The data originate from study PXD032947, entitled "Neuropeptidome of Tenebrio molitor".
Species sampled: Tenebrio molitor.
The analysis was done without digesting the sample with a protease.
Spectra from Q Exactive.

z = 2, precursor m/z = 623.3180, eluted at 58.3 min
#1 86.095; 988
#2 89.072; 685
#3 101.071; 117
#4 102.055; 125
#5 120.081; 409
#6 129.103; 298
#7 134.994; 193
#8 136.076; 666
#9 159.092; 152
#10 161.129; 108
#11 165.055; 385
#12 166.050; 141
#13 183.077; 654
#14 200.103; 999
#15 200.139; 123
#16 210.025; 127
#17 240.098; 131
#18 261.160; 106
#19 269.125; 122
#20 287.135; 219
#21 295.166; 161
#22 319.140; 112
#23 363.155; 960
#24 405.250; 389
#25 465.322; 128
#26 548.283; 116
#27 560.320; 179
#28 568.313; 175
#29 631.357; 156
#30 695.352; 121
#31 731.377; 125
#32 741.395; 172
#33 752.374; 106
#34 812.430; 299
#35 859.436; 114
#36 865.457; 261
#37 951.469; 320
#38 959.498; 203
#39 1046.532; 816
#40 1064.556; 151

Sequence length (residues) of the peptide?
Length: 11 residues.

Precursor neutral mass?
1244.621 Da, found by subtracting 1.00728 from the m/z and multiplying the difference by 2.

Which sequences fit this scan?
AQSFAKNFGLY [almost certain, 99%]

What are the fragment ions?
{"b2": 200.103, "L/I immonium": 86.095, "y9": 1046.532, "Y immonium": 136.076, "b2-NH3": 183.077, "F immonium": 120.081, "b9": 951.469, "y7": 812.430, "b3": 287.135, "y8": 959.498, "y6": 741.395, "y2": 295.166, "b10": 1064.556, "internal AK": 200.139, "b3-H2O": 269.125, "Q immonium": 101.071, "internal NFG": 319.140}

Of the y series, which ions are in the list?
y2, y6, y7, y8 and y9.

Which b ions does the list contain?
b2, b3, b9 and b10.

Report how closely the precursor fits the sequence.
By calculation the m/z is 623.3168, which means an error of +2.0 ppm.

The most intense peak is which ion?
The peak at m/z 200.103 comes from b2, that is, the first 2 residues (AQ), charge 1+.